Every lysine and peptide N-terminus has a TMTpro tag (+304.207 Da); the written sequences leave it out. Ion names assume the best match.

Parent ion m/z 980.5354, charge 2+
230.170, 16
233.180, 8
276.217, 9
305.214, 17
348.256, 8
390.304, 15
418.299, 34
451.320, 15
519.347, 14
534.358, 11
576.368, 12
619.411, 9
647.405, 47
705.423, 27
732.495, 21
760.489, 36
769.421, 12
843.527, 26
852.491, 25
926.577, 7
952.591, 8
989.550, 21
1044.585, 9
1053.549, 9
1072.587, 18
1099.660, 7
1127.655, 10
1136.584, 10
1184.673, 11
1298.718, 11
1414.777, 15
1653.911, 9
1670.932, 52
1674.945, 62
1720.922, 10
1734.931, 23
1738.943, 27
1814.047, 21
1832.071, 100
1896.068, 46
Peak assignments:
- y1, 451.32
- y4, 769.42
- y6, 1053.55
- b1, 418.30
- b2, 519.35
- b3, 576.37
- b4, 647.41
- b5, 760.49
- b7, 1044.59
- y2-CH4SO, 534.36
- y4-CH4SO, 705.42
- y5-CH4SO, 852.49
- y6-CH4SO, 989.55
- y7-CH4SO, 1136.58
- b6-CH4SO, 843.53
- b8-CH4SO, 1127.66
- b9-CH4SO, 1184.67
- b10-CH4SO, 1298.72
- a1, 390.30
- a4, 619.41
- a5, 732.50
- whole tag, 305.21
Rank 1: LTGAIM[Oxidation]HFGNM[Oxidation]K
Match probability: 99%
Other possibilities: nothing close
Modifications: oxidation on M6 and oxidation on M11; Elemental formula: C74[13C]14H144N18[15N]4O23S2; Theoretical neutral mass: 1959.0567 Da; Error: -0.2 ppm; Share of listed intensity explained: 48%; Measured neutral mass: 1959.056 Da; Order not shown by the fragments: G9-M11

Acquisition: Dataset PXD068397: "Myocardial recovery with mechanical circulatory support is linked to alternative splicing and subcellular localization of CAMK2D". The material is from Homo sapiens. The protease used was trypsin. Instrument: Q Exactive HF-X. Fragment peaks have been charge-reduced to 1+ wherever their charge could be determined.